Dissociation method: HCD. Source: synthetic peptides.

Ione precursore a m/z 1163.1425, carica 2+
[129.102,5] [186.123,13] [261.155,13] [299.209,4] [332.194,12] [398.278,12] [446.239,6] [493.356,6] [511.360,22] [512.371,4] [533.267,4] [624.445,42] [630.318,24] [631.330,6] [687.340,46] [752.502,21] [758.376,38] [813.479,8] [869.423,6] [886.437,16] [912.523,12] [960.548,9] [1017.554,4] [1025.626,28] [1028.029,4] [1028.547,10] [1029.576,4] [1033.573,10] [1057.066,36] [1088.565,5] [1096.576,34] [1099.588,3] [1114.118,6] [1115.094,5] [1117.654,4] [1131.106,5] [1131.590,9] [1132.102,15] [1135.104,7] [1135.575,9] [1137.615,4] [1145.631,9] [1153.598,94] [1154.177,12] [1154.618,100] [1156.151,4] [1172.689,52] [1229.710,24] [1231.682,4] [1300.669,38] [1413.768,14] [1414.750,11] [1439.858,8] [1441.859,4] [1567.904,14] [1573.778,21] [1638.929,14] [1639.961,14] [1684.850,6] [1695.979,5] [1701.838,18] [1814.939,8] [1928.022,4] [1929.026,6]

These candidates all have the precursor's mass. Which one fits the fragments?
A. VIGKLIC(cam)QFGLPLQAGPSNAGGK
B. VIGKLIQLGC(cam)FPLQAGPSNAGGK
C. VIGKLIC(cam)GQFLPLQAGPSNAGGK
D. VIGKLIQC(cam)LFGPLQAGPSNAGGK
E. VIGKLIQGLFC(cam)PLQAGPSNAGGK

Answer: D (VIGKLIQC(cam)LFGPLQAGPSNAGGK). b and y ions that find a matching peak: 24 for A, 24 for B, 22 for C, 30 for D and 24 for E.

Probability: 99%
What each peak is:
y1-H2O	129.102
y2-H2O	186.123
y3	261.155
internal IGK	299.209
y4	332.194
b4	398.278
y5	446.239
b5-H2O	493.356
b5	511.360
y6	533.267
b6	624.445
y7	630.318
y8	687.340
b7	752.502
y9	758.376
y10-NH3	869.423
y10	886.437
b8	912.523
b9	1025.626
y20 2+	1028.547
y21 2+	1057.066
y12	1096.576
y13-H2O	1135.575
y13	1153.598
prec-NH3 2+	1154.618
b10	1172.689
b11	1229.710
y14	1300.669
y15	1413.768
b13	1439.858
b14	1567.904
y16	1573.778
b15	1638.929
b16	1695.979
y17	1701.838
y18	1814.939
y19	1928.022
y19 isotope	1929.026